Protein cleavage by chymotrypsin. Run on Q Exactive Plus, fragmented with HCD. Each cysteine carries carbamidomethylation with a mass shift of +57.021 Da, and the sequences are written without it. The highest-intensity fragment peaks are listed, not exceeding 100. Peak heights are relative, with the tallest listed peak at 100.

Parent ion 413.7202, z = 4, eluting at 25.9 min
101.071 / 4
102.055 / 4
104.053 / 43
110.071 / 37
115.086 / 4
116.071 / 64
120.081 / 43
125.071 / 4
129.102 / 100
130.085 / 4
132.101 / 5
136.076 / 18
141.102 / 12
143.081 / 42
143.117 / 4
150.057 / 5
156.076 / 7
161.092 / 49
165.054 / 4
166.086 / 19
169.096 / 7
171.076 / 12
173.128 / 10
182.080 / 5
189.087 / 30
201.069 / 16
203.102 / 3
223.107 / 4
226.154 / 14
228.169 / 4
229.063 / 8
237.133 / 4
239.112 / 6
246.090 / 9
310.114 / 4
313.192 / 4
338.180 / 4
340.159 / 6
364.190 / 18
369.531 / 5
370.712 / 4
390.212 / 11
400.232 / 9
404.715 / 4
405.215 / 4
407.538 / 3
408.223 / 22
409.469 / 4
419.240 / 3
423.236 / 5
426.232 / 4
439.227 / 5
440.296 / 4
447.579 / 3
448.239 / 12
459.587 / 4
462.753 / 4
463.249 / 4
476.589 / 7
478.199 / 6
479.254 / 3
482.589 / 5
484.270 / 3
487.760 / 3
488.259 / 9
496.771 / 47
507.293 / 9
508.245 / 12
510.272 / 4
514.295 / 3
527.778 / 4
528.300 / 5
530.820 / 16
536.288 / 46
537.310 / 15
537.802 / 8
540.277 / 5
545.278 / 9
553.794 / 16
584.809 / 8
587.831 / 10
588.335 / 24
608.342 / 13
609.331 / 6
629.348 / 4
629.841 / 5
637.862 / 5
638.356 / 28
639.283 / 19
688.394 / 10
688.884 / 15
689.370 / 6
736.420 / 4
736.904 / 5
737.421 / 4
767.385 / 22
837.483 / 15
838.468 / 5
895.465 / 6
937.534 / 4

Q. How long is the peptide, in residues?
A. The peptide is 16 residues long.

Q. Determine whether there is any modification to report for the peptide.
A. None.

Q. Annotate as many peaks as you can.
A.
  166.086 y(1)
  223.107 y(2)
  408.223 y(4)
  507.293 y(5)
  608.342 y(6)
  837.483 y(8)
  419.240 y(8) 2+
  537.310 y(10) 2+
  587.831 y(11) 2+
  638.356 y(12) 2+
  688.884 y(13) 2+
  459.587 y(13) 3+
  189.087 b(2)
  390.212 y(4)-H2O
  528.300 y(10)-H2O 2+
  629.348 y(12)-H2O 2+
  629.841 y(12)-NH3 2+
  171.076 b(2)-H2O
  161.092 a(2)
  409.469 precursor-NH3 4+
  338.180 internal THV
  340.159 internal TTH
  439.227 internal TTHV
  110.071 imm(H)
  120.081 imm(F)

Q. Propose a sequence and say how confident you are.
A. STSTTTHVTKTVKGGF (99%)

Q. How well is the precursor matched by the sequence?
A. theoretical_mz=413.7217; error=-3.6 ppm.

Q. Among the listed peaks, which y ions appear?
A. y1, y2, y4, y5, y6, y8, y10, y11, y12 and y13.

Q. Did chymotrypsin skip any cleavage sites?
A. No site was missed.